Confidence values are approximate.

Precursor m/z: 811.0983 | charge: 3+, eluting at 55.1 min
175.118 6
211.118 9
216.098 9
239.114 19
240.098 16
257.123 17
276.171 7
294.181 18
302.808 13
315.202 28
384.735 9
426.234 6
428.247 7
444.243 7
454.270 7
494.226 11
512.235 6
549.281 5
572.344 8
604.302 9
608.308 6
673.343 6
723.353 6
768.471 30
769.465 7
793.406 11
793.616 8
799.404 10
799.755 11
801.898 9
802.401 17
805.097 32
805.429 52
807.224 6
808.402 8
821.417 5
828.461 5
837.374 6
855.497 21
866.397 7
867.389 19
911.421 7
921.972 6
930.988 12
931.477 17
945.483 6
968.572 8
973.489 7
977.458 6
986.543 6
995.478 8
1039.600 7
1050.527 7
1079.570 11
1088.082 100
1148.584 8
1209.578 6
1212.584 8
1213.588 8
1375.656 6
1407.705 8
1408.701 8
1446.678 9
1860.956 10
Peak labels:
315.20,y3 +PAK
444.24,y4 +E
572.34,y5 +K
768.47,y7 +PV
384.74,y7^2
855.50,y8 +S
428.25,y8^2
968.57,y9 +L
1039.60,y10 +A
1088.08,y19^2
257.12,b2 +QQ
426.23,y4-18
1079.57,y19-17^2
239.11,b2-18
240.10,b2-17
1212.58,b10-17
1375.66,b11-17
1446.68,b12-17
723.35,b12-18^2
921.97,b16-17^2
1050.53,b18-17^2
805.10,precursor-18^3
805.43,precursor-17^3
1213.59,b10-17 13C
Proposed peptide: QQPYQMRPSLYALSPVKEPAK
Match probability: 90%
PTMs: none
Precursor mass error: +0.0 ppm
Intensity explained: 55%
Taxon: Mus musculus
Observed mass: 2430.273 Da

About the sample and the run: Organism(s): Mus musculus. The study asks which proteins bind ARAF in NRAS-mutated mouse melanoma cells. Endogenous ARAF was immunoprecipitated from ARAF-only cells (BRAF and CRAF double knockout, 5 replicates) and from control cells with shRNA knockdown of ARAF (4 replicates). The immune complexes were compared by label-free quantitative LC-MS/MS. Conditions of this sample: strain: NRAS-mutated mouse melanoma cells; material: cultured melanoma cells; medium: HAM F-12 with 10% fetal bovine serum; extract: anti-ARAF immunoprecipitation, on-bead tryptic digest. Enzyme: trypsin. Fragmentation: HCD; instrument: Q Exactive HF-X.